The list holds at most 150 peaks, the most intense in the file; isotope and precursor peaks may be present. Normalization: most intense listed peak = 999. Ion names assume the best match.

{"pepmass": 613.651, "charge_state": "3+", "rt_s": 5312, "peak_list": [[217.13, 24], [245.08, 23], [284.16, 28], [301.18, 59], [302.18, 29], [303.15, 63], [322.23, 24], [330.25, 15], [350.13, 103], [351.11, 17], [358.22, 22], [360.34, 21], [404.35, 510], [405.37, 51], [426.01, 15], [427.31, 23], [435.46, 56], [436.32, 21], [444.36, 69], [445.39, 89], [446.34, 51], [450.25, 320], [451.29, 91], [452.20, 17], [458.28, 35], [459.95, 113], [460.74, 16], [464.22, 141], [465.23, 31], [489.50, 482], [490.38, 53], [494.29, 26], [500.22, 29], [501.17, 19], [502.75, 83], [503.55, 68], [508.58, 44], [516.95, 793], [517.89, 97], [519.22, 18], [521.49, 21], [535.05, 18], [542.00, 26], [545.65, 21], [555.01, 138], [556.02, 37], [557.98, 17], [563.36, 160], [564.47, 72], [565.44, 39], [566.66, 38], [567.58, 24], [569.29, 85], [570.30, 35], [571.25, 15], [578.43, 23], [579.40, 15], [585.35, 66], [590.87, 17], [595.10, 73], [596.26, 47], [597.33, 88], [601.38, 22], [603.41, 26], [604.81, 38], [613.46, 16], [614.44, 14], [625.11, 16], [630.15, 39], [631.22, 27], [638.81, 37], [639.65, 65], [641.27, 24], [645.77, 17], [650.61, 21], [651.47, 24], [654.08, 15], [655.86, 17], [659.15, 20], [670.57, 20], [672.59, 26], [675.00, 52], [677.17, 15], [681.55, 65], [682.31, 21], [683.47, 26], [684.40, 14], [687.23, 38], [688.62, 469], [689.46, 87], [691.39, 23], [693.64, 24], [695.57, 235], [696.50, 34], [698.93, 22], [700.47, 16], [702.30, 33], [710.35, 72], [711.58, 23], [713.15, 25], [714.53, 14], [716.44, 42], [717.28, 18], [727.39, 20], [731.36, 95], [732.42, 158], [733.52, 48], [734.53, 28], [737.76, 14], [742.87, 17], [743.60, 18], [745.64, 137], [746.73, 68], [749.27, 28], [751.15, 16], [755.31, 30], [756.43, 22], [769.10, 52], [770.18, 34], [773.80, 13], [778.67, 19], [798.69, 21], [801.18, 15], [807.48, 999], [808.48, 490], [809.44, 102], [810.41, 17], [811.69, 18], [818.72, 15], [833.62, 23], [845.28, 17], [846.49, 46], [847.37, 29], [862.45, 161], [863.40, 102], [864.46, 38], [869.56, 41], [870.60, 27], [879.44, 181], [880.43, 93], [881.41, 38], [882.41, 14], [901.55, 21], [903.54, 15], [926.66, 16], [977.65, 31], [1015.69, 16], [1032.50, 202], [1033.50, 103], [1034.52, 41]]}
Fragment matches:
303.15: y3 +GAR
450.25: y4 +F
563.36: y5 +I
710.35: y6 +F
807.48: y7 +P
404.35: y7(2+)
977.65: y8 +K(+42.01)
489.50: y8(2+)
555.01: y9(2+) +M
688.62: y11(2+) +PK(+42.01)
745.64: y12(2+) +N
350.13: b2 +YW
464.22: b3 +N
731.36: b5 +PK(+42.01)
862.45: b6 +M
1032.50: b7 +K(+42.01)
516.95: b7(2+)
695.57: b10(2+) +PFI
351.11: b2 13C
451.29: y4 13C
465.23: b3 13C
564.47: y5 13C
808.48: y7 13C
863.40: b6 13C
1033.50: b7 13C
Matches:
- YWNPK(+42.01)MK(+42.01)PFIFGAR, 90%
Modifications: acetylation on K5 and acetylation on K7; Formula: C90H127N21O19S; Calculated monoisotopic mass: 1837.9338 Da; Backbone bonds with an ion: 9 of 13; Order taken from the database: Y1-W2, P4-K5, G12-R14

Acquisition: Digestion was done with trypsin. Run on LTQ Orbitrap Elite, fragmented with CID. Fragment m/z values are accurate only to about 0.5.